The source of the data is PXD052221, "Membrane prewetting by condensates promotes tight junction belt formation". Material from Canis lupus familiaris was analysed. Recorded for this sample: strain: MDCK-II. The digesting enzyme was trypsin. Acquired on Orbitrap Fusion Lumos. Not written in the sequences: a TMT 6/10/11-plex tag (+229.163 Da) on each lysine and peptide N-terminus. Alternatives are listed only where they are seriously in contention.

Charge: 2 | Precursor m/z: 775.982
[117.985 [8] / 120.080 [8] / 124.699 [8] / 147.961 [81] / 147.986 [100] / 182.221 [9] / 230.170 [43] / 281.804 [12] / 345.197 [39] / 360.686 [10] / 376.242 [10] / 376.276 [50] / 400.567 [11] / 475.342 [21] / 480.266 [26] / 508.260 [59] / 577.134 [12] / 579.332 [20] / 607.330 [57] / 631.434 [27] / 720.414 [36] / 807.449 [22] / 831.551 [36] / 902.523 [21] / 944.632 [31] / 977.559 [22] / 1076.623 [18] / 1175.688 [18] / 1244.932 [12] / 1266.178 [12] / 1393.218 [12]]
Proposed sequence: DYVISLGVVK [almost certain]
Mods: only the fixed ones; Elemental formula: C67[13C]8H125N13[15N]2O19; Intensity explained: 64%; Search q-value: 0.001; Neutral mass: 1549.949 Da
Labelled peaks: 230.170 -> tag ion, 345.197 -> b1, 376.276 -> y1, 475.342 -> y2, 480.266 -> a2, 508.260 -> b2, 579.332 -> a3, 607.330 -> b3, 631.434 -> y4, 720.414 -> b4, 807.449 -> b5, 831.551 -> y6, 902.523 -> b6-H2O, 944.632 -> y7, 977.559 -> b7, 1076.623 -> b8, 1175.688 -> b9